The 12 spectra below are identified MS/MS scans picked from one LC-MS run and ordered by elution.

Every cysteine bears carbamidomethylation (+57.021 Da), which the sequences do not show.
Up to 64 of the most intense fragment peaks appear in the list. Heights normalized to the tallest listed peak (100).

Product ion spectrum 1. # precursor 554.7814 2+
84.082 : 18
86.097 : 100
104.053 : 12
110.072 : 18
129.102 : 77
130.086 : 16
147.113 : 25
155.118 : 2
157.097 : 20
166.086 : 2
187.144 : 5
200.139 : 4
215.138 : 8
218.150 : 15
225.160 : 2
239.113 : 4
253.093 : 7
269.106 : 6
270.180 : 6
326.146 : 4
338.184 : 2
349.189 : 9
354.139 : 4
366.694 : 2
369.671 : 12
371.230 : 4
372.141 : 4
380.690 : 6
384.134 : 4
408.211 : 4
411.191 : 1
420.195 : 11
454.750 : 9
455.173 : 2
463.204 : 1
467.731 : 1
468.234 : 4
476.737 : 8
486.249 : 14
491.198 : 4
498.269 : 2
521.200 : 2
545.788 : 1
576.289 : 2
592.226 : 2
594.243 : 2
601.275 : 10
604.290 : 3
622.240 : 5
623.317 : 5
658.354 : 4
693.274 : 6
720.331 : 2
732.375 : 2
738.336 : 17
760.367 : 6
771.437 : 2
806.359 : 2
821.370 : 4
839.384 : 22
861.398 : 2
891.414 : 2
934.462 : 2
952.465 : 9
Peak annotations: 86.097 is imm L/I, 129.102 is a2, 147.113 is y1, 839.384 is y7, 157.097 is b2, 110.072 is imm H, 84.082 is imm K-NH3, 738.336 is y6, 130.086 is y1-NH3, 218.150 is y2, 486.249 is y4, 369.671 is y6++, 104.053 is imm M, 420.195 is y7++, 601.275 is y5, 952.465 is y8, 349.189 is y3, 215.138 is int. IT, 476.737 is y8++, 253.093 is int. HD, 760.367 is b7, 270.180 is b3, 269.106 is int. HM, 380.690 is b7++, 187.144 is int. IT-CO, 623.317 is b6, 821.370 is y7-H2O, 354.139 is int. THD, 491.198 is int. THDH, 239.113 is int. TH, 200.139 is y2-H2O, 371.230 is b4, 384.134 is int. DHM, 732.375 is a7, 720.331 is y6-H2O, 891.414 is b8, 934.462 is y8-H2O, 455.173 is int. DHMA, 467.731 is y8-H2O++, 411.191 is y7-H2O++
Match: GVITHDHMAK
How sure: 0.99
Other candidates: -
Share of listed intensity explained: 88% | Backbone bonds with an ion: 8 of 9 | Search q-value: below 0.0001 | Residues the ladder does not order: G1-V2

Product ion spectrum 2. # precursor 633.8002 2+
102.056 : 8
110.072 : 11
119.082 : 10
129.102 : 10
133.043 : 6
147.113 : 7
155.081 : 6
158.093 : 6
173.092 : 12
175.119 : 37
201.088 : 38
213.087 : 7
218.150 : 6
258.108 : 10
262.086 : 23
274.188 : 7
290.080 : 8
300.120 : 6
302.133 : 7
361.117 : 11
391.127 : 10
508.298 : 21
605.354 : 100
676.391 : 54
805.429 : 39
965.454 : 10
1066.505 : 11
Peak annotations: 605.354 is y5, 676.391 is y6, 805.429 is y7, 201.088 is b2, 175.119 is y1, 262.086 is int. TC, 508.298 is y4, 173.092 is a2, 1066.505 is y9, 361.117 is int. CEA, 110.072 is imm H, 391.127 is int. ETC, 965.454 is y8, 290.080 is int. CE, 102.056 is imm E, 274.188 is y2, 302.133 is b3, 158.093 is y1-NH3, 133.043 is imm C(cam)
Match: AETCEAPPHVR
How sure: 0.99
Other candidates: -
Share of listed intensity explained: 87% | Backbone bonds with an ion: 8 of 10 | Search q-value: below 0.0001 | Residues the ladder does not order: A1-E2, P8-H9

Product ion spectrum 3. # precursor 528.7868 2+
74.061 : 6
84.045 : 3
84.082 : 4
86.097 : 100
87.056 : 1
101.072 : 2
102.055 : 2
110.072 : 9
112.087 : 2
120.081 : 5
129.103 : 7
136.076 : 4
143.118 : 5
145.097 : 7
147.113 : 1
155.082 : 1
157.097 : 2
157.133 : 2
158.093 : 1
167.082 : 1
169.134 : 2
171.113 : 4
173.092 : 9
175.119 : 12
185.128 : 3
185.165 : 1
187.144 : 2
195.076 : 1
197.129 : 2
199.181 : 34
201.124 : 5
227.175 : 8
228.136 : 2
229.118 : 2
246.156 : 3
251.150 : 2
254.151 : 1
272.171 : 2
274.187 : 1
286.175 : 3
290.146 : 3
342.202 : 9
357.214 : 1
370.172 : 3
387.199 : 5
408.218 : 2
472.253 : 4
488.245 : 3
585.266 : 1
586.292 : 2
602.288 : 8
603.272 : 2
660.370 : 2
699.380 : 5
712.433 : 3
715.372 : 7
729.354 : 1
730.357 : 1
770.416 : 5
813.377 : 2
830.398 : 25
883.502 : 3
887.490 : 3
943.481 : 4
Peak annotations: 86.097 is imm L/I, 199.181 is a2, 830.398 is y7, 175.119 is y1, 342.202 is b3, 227.175 is b2, 602.288 is y5, 715.372 is y6, 74.061 is imm T, 387.199 is y3, 201.124 is int. ID-CO, 943.481 is y8, 488.245 is y4, 290.146 is y2, 370.172 is y3-NH3, 229.118 is int. ID, 228.136 is int. IN, 813.377 is y7-NH3, 112.087 is imm R-NH3, 87.056 is imm N, 158.093 is y1-NH3, 585.266 is y5-NH3
Match: IIDINTPDR
How sure: 0.99
Other candidates: -
Share of listed intensity explained: 66% | Backbone bonds with an ion: 8 of 8 | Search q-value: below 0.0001 | Residues the ladder does not order: none

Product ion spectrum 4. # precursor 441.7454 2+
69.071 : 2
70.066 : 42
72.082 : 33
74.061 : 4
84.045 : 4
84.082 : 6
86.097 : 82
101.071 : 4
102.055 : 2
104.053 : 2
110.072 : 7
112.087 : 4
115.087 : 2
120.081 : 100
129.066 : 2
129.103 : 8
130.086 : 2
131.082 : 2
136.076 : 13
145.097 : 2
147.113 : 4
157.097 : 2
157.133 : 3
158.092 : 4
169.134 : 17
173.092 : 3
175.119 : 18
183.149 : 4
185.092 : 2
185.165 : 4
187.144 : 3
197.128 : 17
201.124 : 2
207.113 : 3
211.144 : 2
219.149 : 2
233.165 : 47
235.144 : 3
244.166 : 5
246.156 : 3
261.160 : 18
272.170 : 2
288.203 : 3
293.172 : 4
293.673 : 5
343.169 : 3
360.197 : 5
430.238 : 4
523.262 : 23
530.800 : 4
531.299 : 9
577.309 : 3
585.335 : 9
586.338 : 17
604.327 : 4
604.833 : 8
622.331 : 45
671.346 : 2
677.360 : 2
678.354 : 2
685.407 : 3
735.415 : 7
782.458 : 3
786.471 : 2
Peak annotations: 120.081 is imm F, 86.097 is imm L/I, 233.165 is a2, 622.331 is y5, 72.082 is imm V, 523.262 is y4, 175.119 is y1, 261.160 is b2, 136.076 is imm Y, 735.415 is y6, 360.197 is y3, 112.087 is imm R-NH3, 158.092 is y1-NH3, 246.156 is y2, 343.169 is y3-NH3
Match: FLVYNAR
How sure: 0.99
Other candidates: -
Share of listed intensity explained: 62% | Backbone bonds with an ion: 6 of 6 | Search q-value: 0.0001 | Residues the ladder does not order: none

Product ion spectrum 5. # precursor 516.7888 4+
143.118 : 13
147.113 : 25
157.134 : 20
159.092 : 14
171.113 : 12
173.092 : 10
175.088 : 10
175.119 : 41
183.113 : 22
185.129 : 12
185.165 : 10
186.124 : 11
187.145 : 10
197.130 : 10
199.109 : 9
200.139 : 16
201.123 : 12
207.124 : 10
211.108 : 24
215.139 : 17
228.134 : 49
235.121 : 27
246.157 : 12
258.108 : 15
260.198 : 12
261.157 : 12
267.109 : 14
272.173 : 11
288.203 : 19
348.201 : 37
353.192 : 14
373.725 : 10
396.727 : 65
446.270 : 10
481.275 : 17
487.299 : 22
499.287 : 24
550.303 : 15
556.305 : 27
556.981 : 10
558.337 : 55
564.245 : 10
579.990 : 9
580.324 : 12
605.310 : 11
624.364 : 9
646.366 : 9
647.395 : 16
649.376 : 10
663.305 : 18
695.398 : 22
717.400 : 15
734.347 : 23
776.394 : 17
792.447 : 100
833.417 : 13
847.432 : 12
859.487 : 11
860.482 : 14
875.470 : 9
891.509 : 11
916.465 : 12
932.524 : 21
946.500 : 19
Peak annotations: 792.447 is y7, 396.727 is y7++, 558.337 is y5, 228.134 is b2, 175.119 is y1, 348.201 is y6++, 556.305 is y15+++, 235.121 is int. PH, 211.108 is b2-NH3, 487.299 is y4, 695.398 is y6, 157.134 is int. AI-CO, 663.305 is int. PEHEAV, 200.139 is a2, 550.303 is b16+++, 267.109 is int. EH, 143.118 is int. VA-CO, 580.324 is y16+++ isotope, 185.129 is int. AI, 171.113 is int. VA, 891.509 is y8, 207.124 is int. PH-CO, 564.245 is int. PEHEA, 197.130 is int. VP, 579.990 is y16+++
Match: VQVAPEHEAVLVPHAAIQR
How sure: 0.99
Other candidates: -
Share of listed intensity explained: 55% | Backbone bonds with an ion: 10 of 18 | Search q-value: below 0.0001 | Residues the ladder does not order: V1-Q2, P5-L11, I17-Q18

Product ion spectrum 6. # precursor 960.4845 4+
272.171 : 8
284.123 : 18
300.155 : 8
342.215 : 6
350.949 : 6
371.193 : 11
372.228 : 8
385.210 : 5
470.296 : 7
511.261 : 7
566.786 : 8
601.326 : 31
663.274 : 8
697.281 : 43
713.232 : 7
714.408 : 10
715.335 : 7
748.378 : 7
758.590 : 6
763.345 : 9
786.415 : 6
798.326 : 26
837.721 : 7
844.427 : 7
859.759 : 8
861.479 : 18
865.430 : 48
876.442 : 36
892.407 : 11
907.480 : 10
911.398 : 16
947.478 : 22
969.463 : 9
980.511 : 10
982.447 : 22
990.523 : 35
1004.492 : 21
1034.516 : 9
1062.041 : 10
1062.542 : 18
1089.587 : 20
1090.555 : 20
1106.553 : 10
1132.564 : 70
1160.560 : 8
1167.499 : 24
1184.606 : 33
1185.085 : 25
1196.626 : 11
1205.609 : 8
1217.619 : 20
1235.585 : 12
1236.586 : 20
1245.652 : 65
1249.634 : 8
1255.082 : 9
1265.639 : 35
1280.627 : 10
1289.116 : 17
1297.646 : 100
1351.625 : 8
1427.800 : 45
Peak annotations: 1297.646 is y22++, 1132.564 is b11, 1245.652 is b12, 865.430 is y22+++, 1427.800 is y12, 876.442 is b8, 990.523 is y8, 1265.639 is y22-CH4SO++, 1184.606 is y20++, 601.326 is y5, 947.478 is b9, 1004.492 is b10, 1089.587 is y9, 1062.542 is y17++ isotope, 284.123 is int. PEG, 861.479 is y7, 1289.116 is y22-NH3++, 714.408 is y6, 1062.041 is y17++, 907.480 is y15-NH3++, 980.511 is y16++, 1255.082 is b23++, 566.786 is b11++, 372.228 is y3, 748.378 is b6, 470.296 is b4
Match: IKEVYDGAAGQLPEGSTYEQM[+15.9949]KPQIVEFLTQQPK
How sure: 0.99
Other candidates: -
Share of listed intensity explained: 62% | Backbone bonds with an ion: 18 of 33 | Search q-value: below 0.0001 | Residues the ladder does not order: I1-V4, Y5-D6, G7-A8, P13-E14, G15-T17, E19-K22, Q24-I25, T30-Q31, Q32-K34

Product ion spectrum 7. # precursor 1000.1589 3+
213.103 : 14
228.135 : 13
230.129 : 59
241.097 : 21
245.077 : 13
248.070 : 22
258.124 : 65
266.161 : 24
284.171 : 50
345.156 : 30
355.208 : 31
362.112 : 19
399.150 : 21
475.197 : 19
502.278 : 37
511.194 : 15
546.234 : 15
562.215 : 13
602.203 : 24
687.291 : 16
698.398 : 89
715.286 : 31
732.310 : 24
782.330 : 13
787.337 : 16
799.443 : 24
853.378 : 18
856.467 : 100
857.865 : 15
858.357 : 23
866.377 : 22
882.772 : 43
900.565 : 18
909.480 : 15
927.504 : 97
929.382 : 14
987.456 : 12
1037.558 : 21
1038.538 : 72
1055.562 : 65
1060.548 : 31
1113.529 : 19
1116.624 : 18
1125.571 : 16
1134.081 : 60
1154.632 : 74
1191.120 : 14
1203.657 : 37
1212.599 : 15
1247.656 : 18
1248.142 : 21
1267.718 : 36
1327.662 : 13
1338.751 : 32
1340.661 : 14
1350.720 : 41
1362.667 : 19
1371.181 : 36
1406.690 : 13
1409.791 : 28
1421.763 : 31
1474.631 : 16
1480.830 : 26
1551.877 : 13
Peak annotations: 856.467 is y8, 927.504 is y9, 698.398 is y6, 1154.632 is y11, 1038.538 is y10-NH3, 258.124 is b2, 1055.562 is y10, 1134.081 is y22++, 230.129 is a2, 284.171 is y2, 502.278 is y4, 1371.181 is y26++, 1267.718 is y12, 1338.751 is y13, 1060.548 is y21++, 355.208 is y3, 715.286 is b6-NH3, 345.156 is b3, 1409.791 is y14, 1480.830 is y15, 602.203 is b5-NH3, 799.443 is y7, 732.310 is b6, 266.161 is y2-H2O, 248.070 is int. SC, 866.377 is b16++, 1037.558 is y10-H2O, 1362.667 is y26-NH3++, 362.112 is int. SCN, 475.197 is int. SCNI, 1247.656 is y24++, 1125.571 is y22-NH3++, 857.865 is b16-NH3++, 1406.690 is y27++, 1327.662 is y25++, 228.135 is int. NI, 1551.877 is y16
Match: WASCNIFSTQDHAAAALVQAGTPVFAHK
How sure: 0.99
Other candidates: -
Share of listed intensity explained: 72% | Backbone bonds with an ion: 20 of 27 | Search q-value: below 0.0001 | Residues the ladder does not order: N5-I6, S8-H12, P23-V24, H27-K28

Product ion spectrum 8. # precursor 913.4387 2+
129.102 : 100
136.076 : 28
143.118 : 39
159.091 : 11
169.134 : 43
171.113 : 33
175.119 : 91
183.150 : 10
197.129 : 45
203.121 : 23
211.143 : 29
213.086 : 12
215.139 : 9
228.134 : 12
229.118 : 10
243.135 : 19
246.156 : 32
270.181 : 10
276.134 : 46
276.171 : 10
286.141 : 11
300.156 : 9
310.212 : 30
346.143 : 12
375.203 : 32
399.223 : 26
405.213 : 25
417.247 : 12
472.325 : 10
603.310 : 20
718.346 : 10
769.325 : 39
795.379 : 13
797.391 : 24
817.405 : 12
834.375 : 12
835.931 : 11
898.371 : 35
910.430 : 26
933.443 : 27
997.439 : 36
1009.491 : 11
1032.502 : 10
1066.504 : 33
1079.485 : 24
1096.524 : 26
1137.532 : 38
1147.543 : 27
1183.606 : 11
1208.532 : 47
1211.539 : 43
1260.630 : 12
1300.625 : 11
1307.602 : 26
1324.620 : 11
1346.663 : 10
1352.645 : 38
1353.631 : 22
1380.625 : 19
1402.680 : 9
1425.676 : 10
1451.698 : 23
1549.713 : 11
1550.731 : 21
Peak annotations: 175.119 is y1, 1211.539 is y10, 769.325 is y6, 143.118 is a2, 997.439 is y8, 898.371 is y7, 171.113 is b2, 1147.543 is y10-CH4SO, 933.443 is y8-CH4SO, 1096.524 is y9, 1307.602 is y11-NH3, 1079.485 is y9-NH3, 1260.630 is y11-CH4SO, 834.375 is y7-CH4SO, 1324.620 is y11, 286.141 is int. VEG, 1425.676 is y12, 300.156 is b3
Match: GLETTLDVVEGM[+15.9949]QFDR
How sure: 0.99
Other candidates: -
Share of listed intensity explained: 33% | Backbone bonds with an ion: 10 of 15 | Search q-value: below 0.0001 | Residues the ladder does not order: G1-L2, G11-D15

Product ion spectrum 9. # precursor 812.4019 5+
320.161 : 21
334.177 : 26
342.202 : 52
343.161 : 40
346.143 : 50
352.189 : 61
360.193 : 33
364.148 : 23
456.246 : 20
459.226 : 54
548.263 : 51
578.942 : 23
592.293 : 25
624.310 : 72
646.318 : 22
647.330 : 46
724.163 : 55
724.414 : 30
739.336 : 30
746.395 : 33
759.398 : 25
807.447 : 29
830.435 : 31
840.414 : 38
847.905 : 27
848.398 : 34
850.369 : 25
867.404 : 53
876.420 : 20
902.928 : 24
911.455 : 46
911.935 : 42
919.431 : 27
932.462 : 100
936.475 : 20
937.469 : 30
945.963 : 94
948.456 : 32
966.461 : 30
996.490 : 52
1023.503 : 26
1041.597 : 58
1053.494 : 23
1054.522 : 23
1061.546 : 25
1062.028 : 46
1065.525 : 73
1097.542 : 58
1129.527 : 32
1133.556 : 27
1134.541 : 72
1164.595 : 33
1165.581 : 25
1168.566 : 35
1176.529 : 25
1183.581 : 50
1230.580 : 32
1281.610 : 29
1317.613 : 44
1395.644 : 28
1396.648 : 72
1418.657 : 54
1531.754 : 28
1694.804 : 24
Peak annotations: 945.963 is y17++, 624.310 is y6, 1418.657 is y13, 459.226 is b4-H2O, 867.404 is y8, 996.490 is y18++, 548.263 is b5, 1183.581 is b11, 346.143 is b3-H2O, 1062.028 is y19++, 1317.613 is y12, 911.935 is b18++, 343.161 is int. VQD, 360.193 is int. PVY, 1129.527 is y10, 1230.580 is y11, 948.456 is y9-H2O, 937.469 is y17-NH3++, 966.461 is y9, 739.336 is y7, 1531.754 is y14, 1395.644 is b13, 847.905 is b16++, 592.293 is b11++, 1165.581 is b11-H2O, 850.369 is y8-NH3, 1694.804 is b16, 902.928 is b18-H2O++, 1053.494 is y19-NH3++, 1054.522 is b10, 364.148 is b3, 876.420 is b17++
Match: FDTLAIHAGQEPDPTTGAIMTPVYLTSTYVQDGPGEHK
How sure: 0.90
Other candidates: -
Share of listed intensity explained: 49% | Backbone bonds with an ion: 20 of 37 | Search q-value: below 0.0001 | Residues the ladder does not order: F1-T3, L4-A5, I6-Q10, P12-D13, P14-T16, P22-Y24, G33-K38

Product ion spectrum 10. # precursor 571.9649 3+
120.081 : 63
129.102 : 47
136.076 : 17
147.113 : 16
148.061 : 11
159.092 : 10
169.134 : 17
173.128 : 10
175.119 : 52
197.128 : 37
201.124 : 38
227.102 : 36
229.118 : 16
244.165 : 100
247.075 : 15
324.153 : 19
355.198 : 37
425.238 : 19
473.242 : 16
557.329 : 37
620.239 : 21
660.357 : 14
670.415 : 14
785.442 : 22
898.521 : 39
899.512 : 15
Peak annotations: 244.165 is y2, 120.081 is imm F, 129.102 is y1-H2O, 898.521 is y8, 201.124 is int. ID-CO, 197.128 is int. PV, 557.329 is y5, 355.198 is y3-H2O, 227.102 is int. PE, 785.442 is y7, 620.239 is b5, 324.153 is int. PEP, 425.238 is int. PVID, 169.134 is int. PV-CO, 229.118 is int. ID, 147.113 is y1, 247.075 is b2, 670.415 is y6
Match: MDFPEPVIDIAIEPK
How sure: 0.99
Other candidates: -
Share of listed intensity explained: 80% | Backbone bonds with an ion: 8 of 14 | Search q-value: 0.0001 | Residues the ladder does not order: M1-D2, F3-E5, P6-V7, A11-E13

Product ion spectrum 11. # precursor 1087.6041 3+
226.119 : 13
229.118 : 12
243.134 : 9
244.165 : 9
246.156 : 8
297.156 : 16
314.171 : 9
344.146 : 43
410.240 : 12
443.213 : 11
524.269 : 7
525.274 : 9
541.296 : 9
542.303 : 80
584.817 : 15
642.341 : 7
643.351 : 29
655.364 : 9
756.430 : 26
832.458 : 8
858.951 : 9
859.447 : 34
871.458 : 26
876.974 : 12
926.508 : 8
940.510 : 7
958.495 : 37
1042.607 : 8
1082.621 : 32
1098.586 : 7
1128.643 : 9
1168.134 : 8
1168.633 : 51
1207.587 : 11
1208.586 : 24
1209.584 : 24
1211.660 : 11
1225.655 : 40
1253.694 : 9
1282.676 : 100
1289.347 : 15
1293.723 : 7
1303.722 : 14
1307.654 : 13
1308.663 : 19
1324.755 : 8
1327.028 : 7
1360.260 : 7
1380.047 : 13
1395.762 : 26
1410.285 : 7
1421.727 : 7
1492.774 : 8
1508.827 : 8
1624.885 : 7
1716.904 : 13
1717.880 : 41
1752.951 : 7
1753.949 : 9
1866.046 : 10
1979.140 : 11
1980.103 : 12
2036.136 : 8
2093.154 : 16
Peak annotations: 1282.676 is y13, 542.303 is y5, 1168.633 is y11, 1225.655 is y12, 958.495 is y9, 1082.621 is b10, 643.351 is y6, 871.458 is y8, 1395.762 is y14, 756.430 is y7, 2093.154 is b22, 297.156 is int. PAQ, 584.817 is y11++, 1303.722 is y27++, 876.974 is b18++, 229.118 is int. EV, 1979.140 is b20, 443.213 is b4, 1866.046 is b19, 525.274 is y5-NH3, 243.134 is b2, 655.364 is b6, 1753.949 is b18 isotope, 314.171 is b3, 246.156 is y2, 2036.136 is b21, 1508.827 is y15, 1168.134 is y24++, 832.458 is b17-H2O++, 926.508 is b9, 1360.260 is b28++, 1624.885 is b16, 1752.951 is b18, 524.269 is b5-H2O
Match: ELAEVLTGLRPLTSGSGALLGGPLSDLTPAQAR
How sure: 0.99
Other candidates: -
Share of listed intensity explained: 62% | Backbone bonds with an ion: 18 of 32 | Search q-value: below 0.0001 | Residues the ladder does not order: E1-L2, V5-L6, T7-L9, P11-S16, G17-A18, P23-L24, P29-Q31, A32-R33

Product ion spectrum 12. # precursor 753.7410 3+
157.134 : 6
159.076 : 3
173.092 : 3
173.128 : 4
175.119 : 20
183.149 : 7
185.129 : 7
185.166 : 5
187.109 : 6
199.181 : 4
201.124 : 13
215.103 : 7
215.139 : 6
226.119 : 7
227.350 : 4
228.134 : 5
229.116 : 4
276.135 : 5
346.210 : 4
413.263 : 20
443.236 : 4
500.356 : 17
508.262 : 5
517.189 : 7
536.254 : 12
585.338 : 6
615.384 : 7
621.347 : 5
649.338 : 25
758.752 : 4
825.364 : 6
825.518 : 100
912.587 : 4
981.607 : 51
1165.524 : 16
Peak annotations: 825.518 is y7, 981.607 is y9, 649.338 is b6, 413.263 is y7++, 175.119 is y1, 500.356 is y4, 1165.524 is b11, 201.124 is int. DI-CO, 536.254 is b5, 615.384 is y5, 215.139 is int. IT, 585.338 is b6-CH4SO, 621.347 is a6, 276.135 is b3, 508.262 is a5, 229.116 is int. DI
Match: FGAM[+15.9949]LITEGNDIGVPLDLVLR
How sure: 0.90
Other candidates: -
Share of listed intensity explained: 76% | Backbone bonds with an ion: 9 of 20 | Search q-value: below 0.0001 | Residues the ladder does not order: F1-A3, M4-L5, T7-D11, G13-V14, P15-L16, L18-L20

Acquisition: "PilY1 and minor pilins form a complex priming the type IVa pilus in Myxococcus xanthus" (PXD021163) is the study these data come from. Species: Myxococcus xanthus DK 1622. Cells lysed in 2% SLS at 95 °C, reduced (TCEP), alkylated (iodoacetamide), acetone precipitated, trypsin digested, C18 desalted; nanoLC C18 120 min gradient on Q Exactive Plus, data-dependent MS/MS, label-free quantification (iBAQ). Sample conditions: strain: DK1622 derivative. The digesting enzyme was trypsin.